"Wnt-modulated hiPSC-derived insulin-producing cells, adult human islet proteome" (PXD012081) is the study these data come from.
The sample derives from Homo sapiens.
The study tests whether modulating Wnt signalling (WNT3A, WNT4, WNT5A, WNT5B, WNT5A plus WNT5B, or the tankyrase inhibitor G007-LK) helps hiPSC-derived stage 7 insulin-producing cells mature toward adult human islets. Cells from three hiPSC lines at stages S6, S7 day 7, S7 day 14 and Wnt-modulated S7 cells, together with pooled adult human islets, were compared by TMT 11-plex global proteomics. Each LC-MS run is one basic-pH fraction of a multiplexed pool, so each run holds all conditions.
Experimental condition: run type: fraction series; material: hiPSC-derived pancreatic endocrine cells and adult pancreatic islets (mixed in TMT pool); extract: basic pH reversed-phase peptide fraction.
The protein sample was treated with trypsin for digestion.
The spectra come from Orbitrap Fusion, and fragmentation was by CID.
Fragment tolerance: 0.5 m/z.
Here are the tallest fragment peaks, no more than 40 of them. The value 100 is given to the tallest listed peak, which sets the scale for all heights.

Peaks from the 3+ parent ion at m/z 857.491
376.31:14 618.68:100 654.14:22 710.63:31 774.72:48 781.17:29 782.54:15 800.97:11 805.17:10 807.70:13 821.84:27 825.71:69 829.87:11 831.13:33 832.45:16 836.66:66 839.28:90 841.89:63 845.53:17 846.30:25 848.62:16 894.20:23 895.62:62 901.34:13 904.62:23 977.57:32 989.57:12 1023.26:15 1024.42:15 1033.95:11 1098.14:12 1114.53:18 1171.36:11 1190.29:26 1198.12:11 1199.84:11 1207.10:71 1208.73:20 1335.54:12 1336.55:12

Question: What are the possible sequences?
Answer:
* (tmt)-LYQEK(tmt)DALQEIYNQK(tmt) (0.99)

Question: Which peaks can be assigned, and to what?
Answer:
618.68	b6++
654.14	b7++
710.63	b8++
774.72	b9++
781.17	y4
829.87	b10-H2O++
839.28	b10++
894.20	y5
895.62	b11++
904.62	y11++
1023.26	y6
1033.95	b13++
1098.14	b14++
1114.53	y14++
1335.54	y9
1336.55	y9 isotope